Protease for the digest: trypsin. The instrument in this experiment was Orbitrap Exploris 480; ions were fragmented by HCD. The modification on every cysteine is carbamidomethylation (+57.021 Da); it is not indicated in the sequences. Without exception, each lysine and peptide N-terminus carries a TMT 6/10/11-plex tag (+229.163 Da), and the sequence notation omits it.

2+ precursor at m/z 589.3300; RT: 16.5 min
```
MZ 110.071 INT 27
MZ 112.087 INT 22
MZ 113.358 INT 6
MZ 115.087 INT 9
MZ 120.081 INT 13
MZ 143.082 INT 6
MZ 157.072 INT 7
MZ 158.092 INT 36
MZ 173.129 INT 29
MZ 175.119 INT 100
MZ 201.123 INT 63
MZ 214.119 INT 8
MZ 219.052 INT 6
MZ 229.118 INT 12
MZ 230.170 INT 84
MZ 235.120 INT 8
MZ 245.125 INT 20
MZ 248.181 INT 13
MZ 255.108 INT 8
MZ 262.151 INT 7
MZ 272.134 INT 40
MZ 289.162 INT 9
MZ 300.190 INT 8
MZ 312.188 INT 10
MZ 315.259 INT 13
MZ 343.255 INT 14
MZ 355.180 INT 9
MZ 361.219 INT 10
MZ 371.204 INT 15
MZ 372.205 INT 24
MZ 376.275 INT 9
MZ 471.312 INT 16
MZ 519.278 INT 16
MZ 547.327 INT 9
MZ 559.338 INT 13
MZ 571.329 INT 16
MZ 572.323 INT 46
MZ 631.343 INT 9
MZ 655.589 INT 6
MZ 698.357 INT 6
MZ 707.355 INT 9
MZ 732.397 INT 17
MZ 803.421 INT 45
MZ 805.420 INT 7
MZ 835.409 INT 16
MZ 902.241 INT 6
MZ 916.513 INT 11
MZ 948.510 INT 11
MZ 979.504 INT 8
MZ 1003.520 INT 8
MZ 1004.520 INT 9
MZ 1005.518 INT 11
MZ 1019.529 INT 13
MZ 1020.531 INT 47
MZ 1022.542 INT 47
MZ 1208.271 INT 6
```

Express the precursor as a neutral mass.
The m/z less the proton mass (1.00728), all multiplied by 2, is 1176.645 Da.

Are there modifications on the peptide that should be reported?
No, none to report.

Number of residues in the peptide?
Length: 8 residues.

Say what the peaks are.
175.119: y1 +R, 262.151: y2 +S, 547.327: y5 +TAI, 707.355: y6 +C, 835.409: y7 +Q, 343.255: b1 +L, 471.312: b2 +Q, 631.343: b3 +C, 732.397: b4 +T, 803.421: b5 +A, 916.513: b6 +I, 158.092: y1-NH3, 245.125: y2-NH3, 315.259: a1, 112.087: Imm-R-NH3, 230.170: cleaved tag

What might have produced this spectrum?
LQCTAISR
Confidence: 99%

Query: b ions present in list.
b1, b2, b3, b4, b5 and b6.

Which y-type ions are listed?
y1, y2, y5, y6 and y7.

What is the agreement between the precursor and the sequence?
The deviation from the calculated m/z of 589.3317 is -2.8 ppm.